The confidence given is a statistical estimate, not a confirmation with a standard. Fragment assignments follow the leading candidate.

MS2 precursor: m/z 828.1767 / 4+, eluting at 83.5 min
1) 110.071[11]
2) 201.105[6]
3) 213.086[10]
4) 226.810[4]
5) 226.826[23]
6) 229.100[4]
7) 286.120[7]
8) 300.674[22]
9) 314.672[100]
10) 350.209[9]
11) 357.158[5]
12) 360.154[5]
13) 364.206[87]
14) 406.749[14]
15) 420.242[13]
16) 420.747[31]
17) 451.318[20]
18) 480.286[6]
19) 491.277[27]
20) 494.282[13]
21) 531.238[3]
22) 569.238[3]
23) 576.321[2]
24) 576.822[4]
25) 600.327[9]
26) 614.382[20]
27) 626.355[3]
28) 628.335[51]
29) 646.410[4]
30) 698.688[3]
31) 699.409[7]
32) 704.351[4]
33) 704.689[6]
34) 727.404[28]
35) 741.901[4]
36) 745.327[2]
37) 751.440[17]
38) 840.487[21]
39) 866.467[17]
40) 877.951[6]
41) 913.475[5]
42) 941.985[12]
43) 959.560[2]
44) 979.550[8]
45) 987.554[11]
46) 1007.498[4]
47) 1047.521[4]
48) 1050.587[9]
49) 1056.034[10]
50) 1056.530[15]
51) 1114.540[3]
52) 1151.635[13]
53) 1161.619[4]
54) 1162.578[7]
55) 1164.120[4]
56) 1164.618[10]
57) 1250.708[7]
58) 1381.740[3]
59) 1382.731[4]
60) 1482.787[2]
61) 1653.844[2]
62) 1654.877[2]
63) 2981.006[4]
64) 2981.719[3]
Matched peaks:
110.071,immonium H
201.105,internal PM-CO
213.086,internal PD
229.100,internal PM
286.120,internal PMG
314.672,b(3) 2+
357.158,internal PMGA
360.154,internal FPD
364.206,b(4) 2+
420.242,b(1)
420.747,b(5) 2+
451.318,y(1)
491.277,b(2)
494.282,b(6) 2+
569.238,internal PDPMGA
576.321,y(7) 2+
600.327,b(8) 2+
614.382,y(2)
628.335,b(3)
699.409,a(4)
704.351,y(17) 3+
704.689,y(17) 3+ isotope
727.404,b(4)
741.901,y(10) 2+
751.440,y(3)
840.487,b(5)
866.467,y(4)
877.951,y(13) 2+
913.475,y(14) 2+
941.985,y(15) 2+
959.560,a(6)
979.550,y(5)
987.554,b(6)
1007.498,y(16) 2+
1047.521,y(17)-NH3 2+
1050.587,y(6)
1056.034,y(17) 2+
1056.530,y(17) 2+ isotope
1151.635,y(7)
1250.708,y(8)
1381.740,y(9)
1382.731,y(9) isotope
1482.787,y(10)
1653.844,y(12)
Putative IDs:
1) (+304.21)-DAHVIFPDPMGATGNTMVTAIDHYK(+304.21)	very strong
Molecular formula: C135[13C]14H231N33[15N]4O43S2
Theoretical neutral mass: 3308.6819 Da
Precursor error: -1.3 ppm
Matched intensity: 83%
Bond coverage: 22 of 24
Taxon: Bdellovibrio bacteriovorus
Order not shown by the fragments: P7-D8, G14-N15

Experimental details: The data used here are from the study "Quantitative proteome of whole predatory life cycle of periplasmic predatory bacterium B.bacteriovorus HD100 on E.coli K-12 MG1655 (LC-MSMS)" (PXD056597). The biological source of the sample is Bdellovibrio bacteriovorus HD100. Conditions of this sample: strain: HD100 and K-12 MG1655; material: cell pellet; genotype: wild type; medium: Ca/HEPES buffer. Enzyme: trypsin. The peptides were measured on Orbitrap Fusion Lumos.